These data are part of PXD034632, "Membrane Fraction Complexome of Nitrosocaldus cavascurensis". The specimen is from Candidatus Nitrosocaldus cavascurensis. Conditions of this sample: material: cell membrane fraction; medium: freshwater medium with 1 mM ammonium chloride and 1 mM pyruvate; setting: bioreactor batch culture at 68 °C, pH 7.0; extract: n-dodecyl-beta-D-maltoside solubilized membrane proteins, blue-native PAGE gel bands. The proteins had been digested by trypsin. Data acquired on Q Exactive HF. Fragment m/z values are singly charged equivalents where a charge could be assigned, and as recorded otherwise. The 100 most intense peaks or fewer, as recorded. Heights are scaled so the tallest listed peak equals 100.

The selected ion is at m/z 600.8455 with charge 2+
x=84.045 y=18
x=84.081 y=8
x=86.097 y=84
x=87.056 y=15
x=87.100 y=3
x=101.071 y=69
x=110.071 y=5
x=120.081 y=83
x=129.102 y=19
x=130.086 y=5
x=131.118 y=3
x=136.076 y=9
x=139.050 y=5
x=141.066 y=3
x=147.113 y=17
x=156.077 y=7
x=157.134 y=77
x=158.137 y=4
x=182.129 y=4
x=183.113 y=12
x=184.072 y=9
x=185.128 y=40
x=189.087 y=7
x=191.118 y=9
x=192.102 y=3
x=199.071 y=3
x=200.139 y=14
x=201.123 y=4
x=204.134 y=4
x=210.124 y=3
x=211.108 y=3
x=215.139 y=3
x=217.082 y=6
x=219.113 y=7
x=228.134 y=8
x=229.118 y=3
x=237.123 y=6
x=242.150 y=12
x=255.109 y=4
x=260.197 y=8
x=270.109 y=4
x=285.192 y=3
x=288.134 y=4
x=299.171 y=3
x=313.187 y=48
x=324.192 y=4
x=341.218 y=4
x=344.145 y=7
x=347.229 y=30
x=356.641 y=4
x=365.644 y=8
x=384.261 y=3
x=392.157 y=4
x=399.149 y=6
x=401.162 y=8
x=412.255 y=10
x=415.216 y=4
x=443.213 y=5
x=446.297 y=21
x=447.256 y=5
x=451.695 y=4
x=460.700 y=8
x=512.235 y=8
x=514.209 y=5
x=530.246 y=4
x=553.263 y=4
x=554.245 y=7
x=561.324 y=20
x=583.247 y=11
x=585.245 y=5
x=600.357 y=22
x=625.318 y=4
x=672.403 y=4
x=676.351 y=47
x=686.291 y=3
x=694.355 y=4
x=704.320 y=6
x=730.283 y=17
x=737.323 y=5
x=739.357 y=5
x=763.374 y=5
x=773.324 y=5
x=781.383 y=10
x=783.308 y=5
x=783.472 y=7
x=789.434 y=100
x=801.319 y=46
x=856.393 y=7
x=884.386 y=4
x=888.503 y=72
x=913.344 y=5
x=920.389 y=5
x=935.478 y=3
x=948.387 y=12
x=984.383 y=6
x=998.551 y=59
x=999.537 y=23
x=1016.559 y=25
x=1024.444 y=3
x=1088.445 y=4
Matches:
1) ALQVLDDVSIK [high, 99%]
Modifications: none
Chemical formula: C53H93N13O18
Matched intensity: 64%
Protein: Thermosome subunit (ths, A0A2K5ANY4)
Ion assignments: 84.045 -> Imm-Q-NH3; 84.081 -> Imm-K-NH3; 86.097 -> Imm-L/I; 87.100 -> Imm-L/I M+1; 101.071 -> Imm-Q; 129.102 -> y1-H2O; 130.086 -> y1-NH3; 147.113 -> y1; 157.134 -> a2; 158.137 -> a2 M+1; 183.113 -> internal SI-H2O; 185.128 -> b2; 200.139 -> internal QV-CO; 201.123 -> internal SI; 228.134 -> internal QV; 229.118 -> internal LD; 242.150 -> internal LQ; 260.197 -> y2; 285.192 -> a3; 313.187 -> b3; 341.218 -> internal LQV; 344.145 -> internal LDD; 347.229 -> y3; 384.261 -> a4; 412.255 -> b4; 415.216 -> internal DVSI; 443.213 -> internal VLDD; 446.297 -> y4; 561.324 -> y5; 676.351 -> y6; 789.434 -> y7; 888.503 -> y8; 998.551 -> y9-H2O; 999.537 -> y9-NH3; 1016.559 -> y9